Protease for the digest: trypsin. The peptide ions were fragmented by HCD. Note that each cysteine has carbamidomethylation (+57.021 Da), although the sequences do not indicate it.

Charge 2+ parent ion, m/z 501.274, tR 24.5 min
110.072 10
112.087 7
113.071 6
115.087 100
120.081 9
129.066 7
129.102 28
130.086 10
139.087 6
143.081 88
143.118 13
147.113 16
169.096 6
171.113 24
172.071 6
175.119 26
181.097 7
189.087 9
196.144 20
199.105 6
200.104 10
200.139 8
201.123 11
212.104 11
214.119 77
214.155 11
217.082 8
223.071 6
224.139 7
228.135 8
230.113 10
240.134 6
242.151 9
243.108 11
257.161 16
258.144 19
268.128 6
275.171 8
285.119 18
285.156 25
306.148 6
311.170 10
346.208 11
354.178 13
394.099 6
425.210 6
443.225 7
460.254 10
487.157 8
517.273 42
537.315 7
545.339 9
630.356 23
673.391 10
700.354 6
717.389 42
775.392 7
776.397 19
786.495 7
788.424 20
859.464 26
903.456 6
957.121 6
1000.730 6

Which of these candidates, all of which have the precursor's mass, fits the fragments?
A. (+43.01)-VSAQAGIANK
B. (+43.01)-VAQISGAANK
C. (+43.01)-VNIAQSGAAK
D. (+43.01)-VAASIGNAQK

Select D ((+43.01)-VAASIGNAQK).

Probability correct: 0.99
Explained peaks:
mz,ion
115.087,a1
129.102,y1-H2O
130.086,y1-NH3
143.081,b1
143.118,int IG-CO
147.113,y1
171.113,int IG
172.071,int GN
200.104,int AQ
201.123,int SI
212.104,int AAS-H2O
214.119,b2
230.113,int AAS
243.108,int GNA
257.161,a3
258.144,y2-NH3
275.171,y2
285.156,b3
346.208,y3
354.178,b4-H2O
443.225,y4-NH3
460.254,y4
517.273,y5
630.356,y6
717.389,y7
788.424,y8
859.464,y9